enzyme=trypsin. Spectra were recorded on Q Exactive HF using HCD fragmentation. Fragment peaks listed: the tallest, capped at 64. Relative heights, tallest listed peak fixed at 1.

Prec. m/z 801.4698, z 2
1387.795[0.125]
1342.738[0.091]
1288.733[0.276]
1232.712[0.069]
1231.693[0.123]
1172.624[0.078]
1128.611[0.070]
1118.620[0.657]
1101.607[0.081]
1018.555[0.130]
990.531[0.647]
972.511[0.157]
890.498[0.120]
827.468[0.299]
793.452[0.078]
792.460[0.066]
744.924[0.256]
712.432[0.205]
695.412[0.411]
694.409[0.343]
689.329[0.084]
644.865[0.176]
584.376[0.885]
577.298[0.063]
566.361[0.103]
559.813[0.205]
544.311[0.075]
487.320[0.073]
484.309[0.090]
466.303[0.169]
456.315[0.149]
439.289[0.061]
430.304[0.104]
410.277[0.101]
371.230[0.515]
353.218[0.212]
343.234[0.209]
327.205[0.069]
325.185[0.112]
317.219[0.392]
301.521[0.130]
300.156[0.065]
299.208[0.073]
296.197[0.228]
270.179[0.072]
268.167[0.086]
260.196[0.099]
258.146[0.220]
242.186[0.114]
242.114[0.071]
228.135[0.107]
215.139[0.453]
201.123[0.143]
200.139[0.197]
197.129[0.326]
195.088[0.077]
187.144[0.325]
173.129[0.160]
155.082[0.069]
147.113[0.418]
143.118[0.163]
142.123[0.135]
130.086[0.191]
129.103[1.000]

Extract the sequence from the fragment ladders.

The uncharged mass of the precursor at m/z 801.4698 (2+) is 1600.925 Da.

Here is the y series, read from the C-terminus and starting from water plus a proton (19.018):
y1 147.113: +128.095 = K
y2 260.196: +113.083 = L/I
y3 317.219: +57.023 = G
y4 430.304: +113.085 = L/I
y5 487.320: +57.016 = G
y6 584.376: +97.056 = P
y7 712.432: +128.056 = Q
y8 827.468: +115.036 = D
y9 990.531: +163.063 = Y
y10 1118.620: +128.089 = K
y11 1231.693: +113.073 = L/I
y12 1288.733: +57.040 = G
y13 1387.795: +99.062 = V
How far from the last y ion to MH+? 214.14 = possibly L/I + T

The b ladder begins at 1.007 (a proton) and is read from the N-terminus:
b2 215.139: +214.132 = possibly L/I + T
b ion 371.230: +156.091 = possibly R, or G + V
b ion 484.309: +113.079 = L/I
b ion 890.498: +406.189 = an unresolved gap
b ion 1018.555: +128.057 = Q
b ion 1172.624: +154.069 = possibly G + P
b ion 1342.738: +170.114 = possibly A + V, or G + L/I
Remainder from the last b ion to MH+ minus water: 241.18 = possibly K + L/I

That gives [gap 214.132]VGLKYDQPGLGLK; these steps do not settle the rest. Any L could be I.

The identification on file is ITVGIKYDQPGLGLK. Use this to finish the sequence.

IT weighs 214.132, for the gap of 214.132.
Total: 1600.919 Da calculated, 1600.925 Da from the precursor.

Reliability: near certain
Assigned peaks: 129.10 [y1-H2O] | 584.38 [y6] | 1118.62 [y10] | 990.53 [y9] | 371.23 [b4] | 215.14 [b2] | 147.11 [y1] | 695.41 [y7-NH3] | 317.22 [y3] | 694.41 [y13^2+] | 197.13 [b2-H2O] | 187.14 [a2] | 827.47 [y8] | 1288.73 [y12] | 744.92 [y14^2+] | 296.20 [b3-H2O] | 258.15 [int(TVG)] | 353.22 [b4-H2O] | 343.23 [a4] | 712.43 [y7] | 559.81 [y10^2+] | 130.09 [y1-NH3] | 644.87 [y12^2+] | 466.30 [b5-H2O] | 173.13 [int(TV-CO)] | 972.51 [y9-H2O] | 456.32 [a5] | 201.12 [int(TV)] | 1018.56 [b9] | 1387.80 [y13] | 1231.69 [y11] | 890.50 [b8] | 242.19 [y2-H2O] | 325.19 [int(PGLG)] | 228.14 [int(GLG)] | 430.30 [y4] | 260.20 [y2] | 1342.74 [b13] | 484.31 [b5] | 268.17 [int(PGL)] | 1101.61 [y10-NH3] | 1172.62 [b11] | 299.21 [y3-H2O] | 487.32 [y5] | 270.18 [int(VGI)] | 155.08 [int(PG)] | 792.46 [p-H2O^2+]